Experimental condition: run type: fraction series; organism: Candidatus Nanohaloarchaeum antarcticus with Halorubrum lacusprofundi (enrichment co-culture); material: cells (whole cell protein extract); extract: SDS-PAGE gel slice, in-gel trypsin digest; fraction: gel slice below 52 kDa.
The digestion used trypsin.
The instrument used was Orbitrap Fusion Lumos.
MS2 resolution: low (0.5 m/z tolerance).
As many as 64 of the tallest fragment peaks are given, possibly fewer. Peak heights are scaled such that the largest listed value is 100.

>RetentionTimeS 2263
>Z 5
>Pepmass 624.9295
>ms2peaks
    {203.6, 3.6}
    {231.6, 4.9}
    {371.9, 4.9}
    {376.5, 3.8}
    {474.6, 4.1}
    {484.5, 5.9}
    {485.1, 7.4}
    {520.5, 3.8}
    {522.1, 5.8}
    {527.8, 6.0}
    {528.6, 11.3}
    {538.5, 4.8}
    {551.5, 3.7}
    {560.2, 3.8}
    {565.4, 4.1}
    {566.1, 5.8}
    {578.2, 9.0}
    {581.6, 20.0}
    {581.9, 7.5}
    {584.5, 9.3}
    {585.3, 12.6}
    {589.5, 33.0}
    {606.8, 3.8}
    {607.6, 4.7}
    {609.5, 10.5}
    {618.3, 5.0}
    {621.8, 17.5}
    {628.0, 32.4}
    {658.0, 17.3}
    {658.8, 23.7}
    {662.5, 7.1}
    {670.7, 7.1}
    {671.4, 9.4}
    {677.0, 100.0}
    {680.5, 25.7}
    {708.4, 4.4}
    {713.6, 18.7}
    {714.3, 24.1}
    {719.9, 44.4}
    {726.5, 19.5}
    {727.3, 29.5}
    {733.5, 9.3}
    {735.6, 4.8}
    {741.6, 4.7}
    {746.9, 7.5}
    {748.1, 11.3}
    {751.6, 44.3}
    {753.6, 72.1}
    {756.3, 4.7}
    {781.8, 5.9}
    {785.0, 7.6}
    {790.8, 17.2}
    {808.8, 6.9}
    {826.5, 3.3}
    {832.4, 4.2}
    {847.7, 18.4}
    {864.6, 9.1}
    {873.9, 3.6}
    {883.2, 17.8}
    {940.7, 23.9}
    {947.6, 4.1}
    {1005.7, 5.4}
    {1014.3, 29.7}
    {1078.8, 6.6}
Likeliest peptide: TVHSLAAALTEFDANQHFISPESLRLPR
Confidence: 99%
Other candidates: none in contention
Molecular formula: C139H218N40O42
Monoisotopic mass: 3119.6152 Da
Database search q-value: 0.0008
Residues the ladder does not order: T1-L5, I19-S20, P21-E22, S23-R28
Fragment annotation: y8++ 484.5, b5+ 538.5, y10++ 584.5, b6+ 609.5, y11++ 658.0, b7-H2O+ 662.5, b7+ 680.5, b14++ 714.3, y12++ 726.5, b8-H2O+ 733.5, y6+ 741.6, b8+ 751.6, y13++ 790.8, y14++ 847.7, b9+ 864.6, y15++ 883.2, y16++ 940.7, b10-H2O+ 947.6, y17++ 1014.3, y18++ 1078.8